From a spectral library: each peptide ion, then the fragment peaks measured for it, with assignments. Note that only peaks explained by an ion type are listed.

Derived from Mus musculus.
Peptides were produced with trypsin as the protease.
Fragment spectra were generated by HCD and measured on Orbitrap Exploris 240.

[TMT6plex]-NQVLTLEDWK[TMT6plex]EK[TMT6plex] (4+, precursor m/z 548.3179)
159.089=79 <immonium W>
187.141=142 <int LT-CO>
197.125=52 <int LT-H2O>
215.136=114 <int LT>
230.166=320 <tag ion>
344.208=187 <b1>
376.270=143 <y1>
431.786=126 <y3 2+>
444.270=142 <a2>
472.265=999 <b2>
487.301=38 <y2-H2O>
505.311=175 <y2>
524.823=421 <y4 2+>
543.336=136 <a3>
571.331=698 <b3>
582.336=333 <y5 2+>
637.852=91 <y6-H2O 2+>
646.856=346 <y6 2+>
684.413=223 <b4>
703.396=214 <y7 2+>
753.920=256 <y8 2+>
767.449=155 <b5-H2O>
785.459=126 <b5>
788.401=28 <int EDWK[TMT6plex]>
801.457=37 <y9-H2O 2+>
810.463=53 <y9 2+>
862.561=29 <y3>
P(correct): 0.99

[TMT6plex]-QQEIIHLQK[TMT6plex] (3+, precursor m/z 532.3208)
110.070=999 <immonium H>
223.152=93 <int IH-CO>
230.166=213 <tag ion>
251.146=97 <int IH>
258.105=22 <int QE>
330.228=17 <a1>
358.224=83 <b1>
364.229=20 <int IIH>
371.187=12 <int QEI>
376.270=232 <y1>
377.737=107 <y4 2+>
458.286=20 <a2>
486.280=191 <b2>
486.316=42 <y2-H2O>
487.301=101 <y2-NH3>
489.775=62 <b6 2+>
504.327=480 <y2>
587.326=111 <a3>
598.295=15 <b3-NH3>
600.383=15 <y3-NH3>
615.320=869 <b3>
617.409=507 <y3>
700.408=121 <a4>
711.377=12 <b4-NH3>
728.402=688 <b4>
754.465=209 <y4>
813.490=62 <a5>
841.484=495 <b5>
867.547=47 <y5>
978.540=31 <b6>
P(correct): 0.99

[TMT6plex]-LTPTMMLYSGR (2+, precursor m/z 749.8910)
112.085=75 <immonium R-NH3>
136.074=180 <immonium Y>
158.090=130 <y1-NH3>
175.116=230 <y1>
199.105=79 <int TP>
215.110=50 <y2-NH3>
230.167=999 <tag ion>
302.141=71 <y3-NH3>
315.254=299 <a1>
319.168=64 <y3>
330.143=108 <int PTM>
343.249=445 <b1>
416.302=86 <a2>
444.295=307 <b2>
461.181=118 <int PTMM>
465.202=67 <y4-NH3>
482.229=70 <y4>
574.263=50 <int PTMML>
595.310=88 <y5>
624.384=62 <b4-H2O>
642.392=190 <b4>
726.346=69 <y6>
745.436=90 <a5>
773.430=414 <b5>
857.385=94 <y7>
876.470=57 <a6>
904.468=380 <b6>
958.432=85 <y8>
1017.550=156 <b7>
1037.476=51 <y9-H2O>
1038.461=50 <y9-NH3>
1055.483=621 <y9>
1156.529=286 <y10>
P(correct): 0.99

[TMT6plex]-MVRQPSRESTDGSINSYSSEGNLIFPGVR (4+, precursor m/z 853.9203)
120.079=131 <immonium F>
136.074=915 <immonium Y>
175.116=310 <y1>
230.166=225 <tag ion>
254.146=120 <int PGV>
411.228=472 <y4-NH3>
428.255=904 <y4>
506.255=390 <b11 3+>
506.589=515 <b11 3+ isotope>
554.272=189 <b13 3+>
558.290=208 <y5-NH3>
575.321=999 <y5>
591.968=130 <b14 3+>
629.979=473 <b15 3+>
630.313=700 <b15 3+ isotope>
658.990=324 <b16 3+>
688.401=969 <y6>
750.366=282 <b11-NH3 2+>
758.878=861 <b11 2+>
801.486=248 <y7>
821.900=192 <b13-H2O 2+>
822.393=277 <b13-NH3 2+>
830.904=199 <b13 2+>
915.525=149 <y8>
935.953=132 <b15-NH3 2+>
936.453=184 <b15-NH3 2+ isotope>
944.464=298 <b15 2+>
972.546=602 <y9>
978.975=308 <b16-H2O 2+>
987.982=150 <b16 2+>
988.482=228 <b16 2+ isotope>
1101.587=219 <y10>
1104.522=126 <b18-NH3 2+>
1188.617=299 <y11>
1275.646=327 <y12>
P(correct): 0.99

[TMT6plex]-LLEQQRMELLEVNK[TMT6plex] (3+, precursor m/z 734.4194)
230.166=999 <tag ion>
315.254=75 <a1>
343.248=200 <b1>
376.270=682 <y1>
456.331=140 <b2>
490.311=202 <y2>
499.296=83 <b6 2+>
585.370=242 <b3>
589.379=216 <y3>
629.333=125 <b8 2+>
713.428=111 <b4>
718.416=251 <y4>
806.935=166 <b11 2+>
831.503=89 <y5>
841.486=91 <b5>
944.583=72 <y6>
980.553=117 <b6-NH3>
1240.636=88 <b8-NH3>
P(correct): 0.99

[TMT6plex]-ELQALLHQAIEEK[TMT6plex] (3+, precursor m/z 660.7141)
110.070=999 <immonium H>
200.100=23 <int QA>
230.166=348 <tag ion>
251.146=52 <int LH>
266.121=94 <int HQ>
359.207=105 <b1>
376.270=286 <y1>
444.295=33 <a2>
472.290=104 <b2>
505.310=180 <y2>
517.805=45 <b7 2+>
542.294=27 <y7 2+>
572.352=45 <a3>
581.834=82 <b8 2+>
582.335=97 <b3-H2O>
600.346=357 <b3>
616.341=59 <y3-H2O>
634.350=339 <y3>
643.387=67 <a4>
671.382=823 <b4>
747.431=214 <y4>
756.468=104 <a5>
784.463=799 <b5>
818.468=377 <y5>
869.553=62 <a6>
897.545=572 <b6>
928.521=25 <y6-H2O>
929.502=97 <y6-NH3>
946.522=175 <y6>
1034.601=26 <b7>
1083.580=51 <y7>
P(correct): 0.99